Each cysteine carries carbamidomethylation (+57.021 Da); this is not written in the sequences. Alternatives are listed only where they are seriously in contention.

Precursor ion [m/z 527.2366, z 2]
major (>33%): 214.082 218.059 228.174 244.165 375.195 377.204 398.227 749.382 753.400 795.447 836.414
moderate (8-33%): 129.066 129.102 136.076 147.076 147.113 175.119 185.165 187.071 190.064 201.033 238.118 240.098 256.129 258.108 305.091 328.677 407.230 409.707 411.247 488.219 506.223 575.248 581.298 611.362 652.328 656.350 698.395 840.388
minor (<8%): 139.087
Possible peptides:
#1 GCSPASSYPK (99%)
Molecular formula: C44H68N12O16S | Precursor mass error: -1.0 ppm | Intensity explained: 43% | Bonds covered: 7 of 9 | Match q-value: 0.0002 | Species: Equus caballus | Precursor neutral mass: 1052.459 Da | Residues the ladder does not order: G1-C2
Interpreted peaks: y(1) 147.11, y(2) 244.17, y(3) 407.23, y(5) 581.30, y(6) 652.33, y(7) 749.38, y(7)²⁺ 375.20, y(8) 836.41, b(2) 218.06, b(3) 305.09, y(1)-H2O 129.10, y(8)-H2O²⁺ 409.71, a(2) 190.06, int SPA-H2O 238.12, int SPA 256.13, int PASSY 506.22, imm. Y 136.08

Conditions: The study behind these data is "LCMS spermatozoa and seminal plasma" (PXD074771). Source organism: Equus caballus. Ejaculates separated into seminal plasma and sperm pellet; proteins digested and analysed by Vanquish nanoLC with Orbitrap Exploris 240 in DDA mode; Sequest HT search against horse UniProt proteome, 1% FDR. Experimental condition: material: spermatozoa (semen pellet). The digestion used trypsin. The method of fragmentation was HCD.